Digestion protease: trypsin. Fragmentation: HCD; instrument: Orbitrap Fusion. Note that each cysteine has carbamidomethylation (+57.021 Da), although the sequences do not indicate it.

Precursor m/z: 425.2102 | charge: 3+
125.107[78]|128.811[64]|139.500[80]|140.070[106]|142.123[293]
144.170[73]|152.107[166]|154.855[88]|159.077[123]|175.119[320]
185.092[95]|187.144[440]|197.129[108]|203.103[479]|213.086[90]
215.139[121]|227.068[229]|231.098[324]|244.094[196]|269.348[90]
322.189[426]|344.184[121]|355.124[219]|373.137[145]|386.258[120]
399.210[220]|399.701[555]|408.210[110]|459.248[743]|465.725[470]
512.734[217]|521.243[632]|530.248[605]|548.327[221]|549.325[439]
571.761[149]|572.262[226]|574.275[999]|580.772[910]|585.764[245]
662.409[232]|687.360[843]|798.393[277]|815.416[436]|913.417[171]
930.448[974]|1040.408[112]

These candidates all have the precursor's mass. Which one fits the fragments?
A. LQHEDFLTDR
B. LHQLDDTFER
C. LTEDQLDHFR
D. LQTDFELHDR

Best fit: C

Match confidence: 0.99
Peak labels:
m/z 175.119: y1
m/z 187.144: a2
m/z 197.129: b2-H2O
m/z 203.103: internal-TE-CO
m/z 213.086: internal-TE-H2O
m/z 215.139: b2
m/z 231.098: internal-TE
m/z 244.094: internal-DQ
m/z 322.189: y2
m/z 344.184: b3
m/z 355.124: internal-EDQ-H2O
m/z 373.137: internal-EDQ
m/z 399.210: y6-H2O++
m/z 399.701: y6-NH3++
m/z 408.210: y6++
m/z 459.248: y3
m/z 465.725: y7++
m/z 521.243: y8-H2O++
m/z 530.248: y8++
m/z 571.761: y9-H2O++
m/z 572.262: y9-NH3++
m/z 574.275: y4
m/z 580.772: y9++
m/z 687.360: y5
m/z 798.393: y6-NH3
m/z 815.416: y6
m/z 913.417: y7-NH3
m/z 930.448: y7